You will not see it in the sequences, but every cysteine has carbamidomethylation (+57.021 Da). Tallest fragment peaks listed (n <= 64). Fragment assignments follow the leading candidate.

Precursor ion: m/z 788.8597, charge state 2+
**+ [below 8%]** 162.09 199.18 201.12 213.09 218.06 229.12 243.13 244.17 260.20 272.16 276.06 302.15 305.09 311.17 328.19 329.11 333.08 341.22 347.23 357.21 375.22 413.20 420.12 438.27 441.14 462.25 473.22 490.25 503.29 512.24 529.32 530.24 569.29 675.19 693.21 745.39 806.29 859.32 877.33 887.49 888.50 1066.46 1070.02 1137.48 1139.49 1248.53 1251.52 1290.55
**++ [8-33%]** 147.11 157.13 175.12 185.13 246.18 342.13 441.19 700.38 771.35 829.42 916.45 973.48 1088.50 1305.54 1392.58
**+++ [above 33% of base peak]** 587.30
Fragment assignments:
y1 +K: 147.11
y2 +V: 246.18
y3 +E: 375.22
y4 +D: 490.25
y5 +P: 587.30
y6 +I: 700.38
y7 +E: 829.42
y8 +S: 916.45
y9 +G: 973.48
y10 +D: 1088.50
y11 +C: 1248.53
y12 +G: 1305.54
y13 +S: 1392.58
b2 +LA: 185.13
b3 +S: 272.16
b9: 877.33
y3-18: 357.21
y4-17: 473.22
y5-18: 569.29
b4-18: 311.17
b9-18: 859.32
a2: 157.13
a3: 244.17
internal EV-28: 201.12
internal PD: 213.09
internal GC: 218.06
internal EV: 229.12
internal EI: 243.13
internal CD: 276.06
internal SGC: 305.09
internal GCD: 333.08
internal PDE: 342.13
internal SGCD: 420.12
internal PDEV: 441.19
Interpretation: LASGCDGSEIPDEVK
Confidence: 99%
PTMs: only the fixed ones
Elemental formula: C64H105N17O27S
Monoisotopic mass: 1575.7087 Da
Error: -2.4 ppm
Bond coverage: 13 of 14
Protein: STE20/SPS1-related proline-alanine-rich protein kinase (STK39, Q9UEW8)
Taxon: Homo sapiens
Measured neutral mass: 1575.705 Da
Stretches of unproven order: L1-A2

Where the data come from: Material from Homo sapiens was analysed. Sample conditions: material: primary meningeal cells; extract: tryptic digest, total proteome. Digestion protease: trypsin. Analysis was carried out on Q Exactive HF.